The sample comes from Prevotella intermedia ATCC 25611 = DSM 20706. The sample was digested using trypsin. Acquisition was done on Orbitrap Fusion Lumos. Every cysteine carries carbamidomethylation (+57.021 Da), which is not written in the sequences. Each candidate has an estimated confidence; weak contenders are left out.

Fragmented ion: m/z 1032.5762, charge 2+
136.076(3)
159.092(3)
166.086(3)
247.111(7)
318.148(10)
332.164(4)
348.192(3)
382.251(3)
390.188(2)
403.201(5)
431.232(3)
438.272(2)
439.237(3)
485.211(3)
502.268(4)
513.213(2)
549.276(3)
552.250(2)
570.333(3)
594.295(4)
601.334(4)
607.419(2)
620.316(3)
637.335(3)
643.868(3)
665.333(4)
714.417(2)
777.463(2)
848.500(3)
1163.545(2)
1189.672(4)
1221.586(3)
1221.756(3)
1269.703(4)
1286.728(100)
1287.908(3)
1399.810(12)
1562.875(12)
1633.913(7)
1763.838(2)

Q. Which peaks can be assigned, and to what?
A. y7 777.463 | y8 +A 848.500 | y11 +PMI 1189.672 | y12 +P 1286.728 | y12^2 643.868 | y13 +L 1399.810 | y14 +Y 1562.875 | y15 +A 1633.913 | b2 +VM(ox) 247.111 | b3 +A 318.148 | b4 +L 431.232 | b5 +A 502.268 | b6 +Y 665.333 | y12-NH3 1269.703 | b5-CH4SO 438.272 | b6-CH4SO 601.334 | b7-CH4SO 714.417 | a6 637.335 | int M(ox)AL 332.164 | int LAY 348.192 | int M(ox)ALA 403.201 | int LPPM 439.237 | imm Y 136.076

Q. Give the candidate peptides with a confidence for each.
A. VM(ox)ALAYLPPMIAGVVLAYR - almost certain, 99%